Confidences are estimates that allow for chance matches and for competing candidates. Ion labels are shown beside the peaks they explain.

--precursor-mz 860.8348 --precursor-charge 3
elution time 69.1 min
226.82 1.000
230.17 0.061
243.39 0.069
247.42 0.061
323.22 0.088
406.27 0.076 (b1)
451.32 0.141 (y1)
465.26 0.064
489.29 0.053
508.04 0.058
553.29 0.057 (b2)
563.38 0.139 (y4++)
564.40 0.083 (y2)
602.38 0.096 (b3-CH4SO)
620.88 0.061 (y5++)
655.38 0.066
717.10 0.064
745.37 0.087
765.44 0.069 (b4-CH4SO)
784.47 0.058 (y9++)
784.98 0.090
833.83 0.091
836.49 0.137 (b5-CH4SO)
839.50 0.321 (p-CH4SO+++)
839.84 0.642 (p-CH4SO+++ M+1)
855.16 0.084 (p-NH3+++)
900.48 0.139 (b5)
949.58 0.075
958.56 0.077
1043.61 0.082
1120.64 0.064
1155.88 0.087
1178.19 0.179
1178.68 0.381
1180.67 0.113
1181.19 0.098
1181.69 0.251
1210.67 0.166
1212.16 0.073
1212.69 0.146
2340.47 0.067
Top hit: (+304.21)-TM(+15.99)LYAINGGVDEK(+304.21)LK(+304.21)
Certainty: probable, 90%
Elemental formula: C97[13C]21H197N21[15N]6O33S
Mass error: +0.4 ppm
Cleavages seen: 8 of 14
Neutral mass: 2579.483 Da

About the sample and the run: Digestion of the proteins employed trypsin. Instrument = Orbitrap Fusion Lumos.